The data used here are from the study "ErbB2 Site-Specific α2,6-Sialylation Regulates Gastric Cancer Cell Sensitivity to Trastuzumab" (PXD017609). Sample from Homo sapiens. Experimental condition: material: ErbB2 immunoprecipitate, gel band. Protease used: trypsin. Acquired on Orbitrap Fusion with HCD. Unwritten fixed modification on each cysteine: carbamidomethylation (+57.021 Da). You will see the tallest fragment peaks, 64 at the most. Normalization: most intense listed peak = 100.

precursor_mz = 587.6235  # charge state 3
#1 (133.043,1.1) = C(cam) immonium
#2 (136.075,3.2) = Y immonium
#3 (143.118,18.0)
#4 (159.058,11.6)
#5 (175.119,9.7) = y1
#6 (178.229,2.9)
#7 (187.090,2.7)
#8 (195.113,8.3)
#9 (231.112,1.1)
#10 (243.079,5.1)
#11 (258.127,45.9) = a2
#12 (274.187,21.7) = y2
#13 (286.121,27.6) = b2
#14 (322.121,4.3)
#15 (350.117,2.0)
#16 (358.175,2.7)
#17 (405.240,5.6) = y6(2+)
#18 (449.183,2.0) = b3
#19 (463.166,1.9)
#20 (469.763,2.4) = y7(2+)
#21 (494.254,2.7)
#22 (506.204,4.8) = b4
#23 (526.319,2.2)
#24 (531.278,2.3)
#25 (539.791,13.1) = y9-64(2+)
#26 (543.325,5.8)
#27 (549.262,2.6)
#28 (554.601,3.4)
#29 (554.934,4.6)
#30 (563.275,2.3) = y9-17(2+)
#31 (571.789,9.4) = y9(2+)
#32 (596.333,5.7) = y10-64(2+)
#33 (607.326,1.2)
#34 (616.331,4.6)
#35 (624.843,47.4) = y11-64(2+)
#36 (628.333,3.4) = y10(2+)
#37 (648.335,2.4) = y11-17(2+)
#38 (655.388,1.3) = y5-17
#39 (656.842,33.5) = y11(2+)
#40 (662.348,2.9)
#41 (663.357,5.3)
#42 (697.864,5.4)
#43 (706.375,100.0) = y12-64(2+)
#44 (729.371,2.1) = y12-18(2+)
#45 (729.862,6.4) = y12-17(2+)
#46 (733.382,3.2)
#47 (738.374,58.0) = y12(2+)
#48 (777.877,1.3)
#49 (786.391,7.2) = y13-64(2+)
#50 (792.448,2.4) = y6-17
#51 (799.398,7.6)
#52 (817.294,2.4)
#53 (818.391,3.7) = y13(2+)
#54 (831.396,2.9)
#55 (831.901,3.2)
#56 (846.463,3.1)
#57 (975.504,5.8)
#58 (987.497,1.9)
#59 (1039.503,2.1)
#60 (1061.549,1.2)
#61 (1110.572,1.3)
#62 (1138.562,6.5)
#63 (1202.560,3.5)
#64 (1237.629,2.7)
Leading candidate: [+26.0157]-VCYGLGM[+15.9949]EHLREVR
Estimated probability: 0.90
Lower-ranked matches: nothing close
Mods: an acetaldehyde adduct on the N-terminus and oxidation on M7 | Mass error: -0.6 ppm | Explained intensity: 73% | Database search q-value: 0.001 | Protein match: Receptor tyrosine-protein kinase erbB-2 (ERBB2, P04626) | Protein positions: 341-354 | Taxon: Homo sapiens | Precursor neutral mass: 1759.849 Da | Residues whose order the peaks leave open: G6-M7, H9-E12